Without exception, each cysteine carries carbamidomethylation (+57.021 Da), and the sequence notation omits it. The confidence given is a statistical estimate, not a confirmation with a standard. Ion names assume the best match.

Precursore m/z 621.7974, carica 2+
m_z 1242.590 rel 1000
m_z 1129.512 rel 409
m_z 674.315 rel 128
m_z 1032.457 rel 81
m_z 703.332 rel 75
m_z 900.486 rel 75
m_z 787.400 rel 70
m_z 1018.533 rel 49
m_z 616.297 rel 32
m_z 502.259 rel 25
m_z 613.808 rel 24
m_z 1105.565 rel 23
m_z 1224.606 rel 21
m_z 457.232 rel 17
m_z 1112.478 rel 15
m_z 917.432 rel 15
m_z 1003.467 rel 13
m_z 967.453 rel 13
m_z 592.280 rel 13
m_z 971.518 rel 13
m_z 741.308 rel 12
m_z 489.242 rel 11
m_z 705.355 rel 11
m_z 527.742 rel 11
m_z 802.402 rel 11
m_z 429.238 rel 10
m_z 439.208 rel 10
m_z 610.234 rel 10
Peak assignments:
502.259 y4
616.297 y5
703.332 y6
802.402 y7
917.432 y8
1032.457 y9
1112.478 y10-NH3
1129.512 y10
1242.590 precursor
Candidate peptides:
1. IPDDVSNPETR: 99%
Mods: none
Calculated mass: 1241.5888 Da
Error: -6.9 ppm
Bond coverage: 7 of 10
Source protein: Mitochondrial import inner membrane translocase subunit TIM44 (PDIGIT_LOCUS960, A0A9W4U5B5)
Position in protein: 574-584
Residues the ladder does not order: P8-R11

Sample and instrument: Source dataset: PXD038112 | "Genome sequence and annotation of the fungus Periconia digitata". The sample comes from Periconia digitata. The sample: strain: Y3 (CNCM I-4278); material: mycelium. The sample was digested using trypsin. Analysis was carried out on timsTOF Pro.